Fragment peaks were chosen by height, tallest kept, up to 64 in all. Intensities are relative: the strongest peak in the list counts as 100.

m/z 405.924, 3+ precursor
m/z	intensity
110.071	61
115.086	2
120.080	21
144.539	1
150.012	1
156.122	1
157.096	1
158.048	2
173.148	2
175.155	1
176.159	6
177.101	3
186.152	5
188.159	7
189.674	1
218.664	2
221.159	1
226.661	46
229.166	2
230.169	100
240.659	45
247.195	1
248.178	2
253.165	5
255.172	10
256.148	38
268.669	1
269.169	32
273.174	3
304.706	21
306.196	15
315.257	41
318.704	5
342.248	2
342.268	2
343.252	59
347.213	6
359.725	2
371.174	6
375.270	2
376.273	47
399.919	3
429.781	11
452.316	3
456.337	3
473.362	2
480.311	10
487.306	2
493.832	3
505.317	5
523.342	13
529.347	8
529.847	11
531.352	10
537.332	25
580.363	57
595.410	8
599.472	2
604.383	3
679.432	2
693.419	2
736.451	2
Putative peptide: [TMT6plex]-IHGVGFK[TMT6plex]
Probability correct: 99%
Monoisotopic mass: 1214.7541 Da
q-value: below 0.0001
Order taken from the database: none
Assignments:
110.071 → immonium H
120.080 → immonium F
157.096 → internal-GV
230.169 → whole tag
240.659 → b2²⁺
269.169 → b3²⁺
315.257 → a1
318.704 → b4²⁺
343.252 → b1
347.213 → b5²⁺
376.273 → y1
399.919 → parent-H2O³⁺
452.316 → a2
480.311 → b2
523.342 → y2
537.332 → b3
580.363 → y3
679.432 → y4
693.419 → b5
736.451 → y5

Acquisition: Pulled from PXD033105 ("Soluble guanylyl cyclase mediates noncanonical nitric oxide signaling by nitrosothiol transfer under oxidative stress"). The study covers Mus musculus and Rattus norvegicus. The study asks how soluble guanylyl cyclase (GC1) alpha subunit transfers nitrosothiols to other proteins (transnitrosation) under oxidative stress, including to oxidized thioredoxin 1 and RhoA. Cysteine S-nitrosation targets were identified by TMT-labelled quantitative proteomics with biotin-switch enrichment of modified peptides. Proteins were digested with trypsin. Acquired on Q Exactive HF.